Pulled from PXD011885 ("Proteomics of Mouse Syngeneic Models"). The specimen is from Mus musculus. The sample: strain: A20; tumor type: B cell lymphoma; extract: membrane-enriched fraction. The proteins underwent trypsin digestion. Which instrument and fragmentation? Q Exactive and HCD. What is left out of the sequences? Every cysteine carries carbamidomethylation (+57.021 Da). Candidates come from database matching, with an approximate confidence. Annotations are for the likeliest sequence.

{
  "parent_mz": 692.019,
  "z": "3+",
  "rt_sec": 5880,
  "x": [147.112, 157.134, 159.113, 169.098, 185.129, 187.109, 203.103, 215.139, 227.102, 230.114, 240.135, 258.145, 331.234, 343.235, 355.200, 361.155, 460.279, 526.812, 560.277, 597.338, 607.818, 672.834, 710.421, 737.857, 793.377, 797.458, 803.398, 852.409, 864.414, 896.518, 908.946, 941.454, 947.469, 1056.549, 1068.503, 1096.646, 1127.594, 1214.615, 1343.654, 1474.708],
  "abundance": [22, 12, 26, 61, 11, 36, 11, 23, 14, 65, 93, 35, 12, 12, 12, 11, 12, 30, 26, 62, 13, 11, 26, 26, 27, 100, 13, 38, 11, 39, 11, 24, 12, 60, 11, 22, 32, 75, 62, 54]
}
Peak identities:
| m/z | ion |
|---|---|
| 797.458 | y7 |
| 240.135 | b3-18 |
| 1214.615 | y11 |
| 230.114 | internal TQ |
| 597.338 | y5 |
| 1343.654 | y12 |
| 169.098 | b2-18 |
| 1056.549 | y9 |
| 1474.708 | y13 |
| 896.518 | y8 |
| 852.409 | y15^2 |
| 187.109 | b2 |
| 258.145 | b3 |
| 1127.594 | y10 |
| 793.377 | y14-17^2 |
| 737.857 | y13^2 |
| 710.421 | y6 |
| 159.113 | a2 |
| 215.139 | internal LT |
| 147.112 | y1 |
| 607.818 | y11^2 |
| 460.279 | y4 |
| 157.134 | internal AL-28 |
| 331.234 | y3 |
| 185.129 | internal AL |
| 908.946 | y16^2 |
| 361.155 | internal TQM |
Candidates, best first:
1) VSALTQMESACVSIHEALK (confidence 0.99)
Mods: only the fixed ones
Elemental formula: C87H148N24O30S2
Monoisotopic mass: 2073.0235 Da
Share of listed intensity explained: 83%
Bonds covered: 15 of 18
Species: Mus musculus
Neutral mass: 2073.035 Da